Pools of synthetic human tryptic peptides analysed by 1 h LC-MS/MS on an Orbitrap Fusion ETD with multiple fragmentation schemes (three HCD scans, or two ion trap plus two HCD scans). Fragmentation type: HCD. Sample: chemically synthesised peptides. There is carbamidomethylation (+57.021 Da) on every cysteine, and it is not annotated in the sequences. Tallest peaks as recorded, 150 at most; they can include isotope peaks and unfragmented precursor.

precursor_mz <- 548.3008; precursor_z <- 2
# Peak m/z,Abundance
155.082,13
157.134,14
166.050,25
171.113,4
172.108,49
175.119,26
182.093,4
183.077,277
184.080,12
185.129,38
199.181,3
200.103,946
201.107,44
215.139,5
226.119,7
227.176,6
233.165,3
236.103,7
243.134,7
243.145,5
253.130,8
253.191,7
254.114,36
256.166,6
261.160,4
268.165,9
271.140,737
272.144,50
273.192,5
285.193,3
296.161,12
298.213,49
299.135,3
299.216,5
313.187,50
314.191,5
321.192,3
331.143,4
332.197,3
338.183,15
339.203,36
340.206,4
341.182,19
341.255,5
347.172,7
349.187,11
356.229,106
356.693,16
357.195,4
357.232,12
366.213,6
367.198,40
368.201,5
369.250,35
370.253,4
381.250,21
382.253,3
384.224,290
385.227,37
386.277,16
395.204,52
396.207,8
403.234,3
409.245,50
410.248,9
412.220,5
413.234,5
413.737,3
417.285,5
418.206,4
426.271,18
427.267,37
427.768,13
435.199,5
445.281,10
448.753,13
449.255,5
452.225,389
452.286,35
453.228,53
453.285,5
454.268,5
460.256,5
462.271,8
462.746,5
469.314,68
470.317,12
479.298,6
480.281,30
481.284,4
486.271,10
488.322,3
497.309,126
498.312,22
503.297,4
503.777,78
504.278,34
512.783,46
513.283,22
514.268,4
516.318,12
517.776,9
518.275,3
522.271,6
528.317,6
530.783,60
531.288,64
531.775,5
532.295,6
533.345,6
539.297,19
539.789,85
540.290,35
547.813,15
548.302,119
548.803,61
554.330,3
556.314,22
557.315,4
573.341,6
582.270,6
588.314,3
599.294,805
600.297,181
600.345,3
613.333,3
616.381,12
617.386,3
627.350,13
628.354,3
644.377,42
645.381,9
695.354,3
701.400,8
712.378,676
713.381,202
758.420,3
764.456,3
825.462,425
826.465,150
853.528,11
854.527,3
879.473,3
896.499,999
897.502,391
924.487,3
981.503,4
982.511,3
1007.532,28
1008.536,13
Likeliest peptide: AQALLFGGYR
P(correct): 99%
Modifications: none | Chemical formula: C51H78N14O13 | Monoisotopic mass: 1094.5873 Da | Mass error: -0.2 ppm | Intensity explained: 90% | Precursor neutral mass: 1094.587 Da | Stretches of unproven order: none
Fragment annotation:
896.50,y8
200.10,b2
599.29,y5
271.14,b3
712.38,y6
825.46,y7
897.50,y8+i
452.23,y4
384.22,b4
183.08,b2-NH3
713.38,y6+i
600.30,y5+i
826.47,y7+i
497.31,b5
548.30,precursor²⁺
356.23,a4
539.79,precursor-NH3²⁺
469.31,a5
548.80,precursor²⁺+i
453.23,y4+i
395.20,y3
272.14,b3+i
313.19,int(QAL)
172.11,a2
298.21,int(ALL)
512.78,y9²⁺
201.11,b2+i
644.38,b6
367.20,b4-NH3
185.13,int(AL)
385.23,b4+i
254.11,b3-NH3
540.29,precursor-NH3²⁺+i
480.28,b5-NH3
1007.53,y9-NH3
175.12,y1
513.28,y9²⁺+i
498.31,b5+i
539.30,precursor-H2O²⁺
426.27,int(QALL)
356.69,y6²⁺
338.18,y2
157.13,int(AL-CO)
627.35,b6-NH3
1008.54,y9-NH3+i
448.75,y8²⁺
357.23,a4+i
616.38,a6
470.32,a5+i
184.08,b2-NH3+i
445.28,int(ALLF)
645.38,b6+i
701.40,b7
253.13,b3-H2O
396.21,y3+i
479.30,b5-H2O
366.21,b4-H2O
582.27,y5-NH3
227.18,int(LL)
413.23,y7²⁺
449.26,y8²⁺+i
243.15,a3
368.20,b4-NH3+i
314.19,int(QAL)+i
435.20,y4-NH3
299.22,int(ALL)+i
261.16,int(LF)
481.28,b5-NH3+i
357.20,y6²⁺+i
182.09,b2-H2O
695.35,y6-NH3
628.35,b6-NH3+i
199.18,int(LL-CO)
879.47,y8-NH3
413.74,y7²⁺+i
233.17,int(LF-CO)
617.39,a6+i
758.42,b8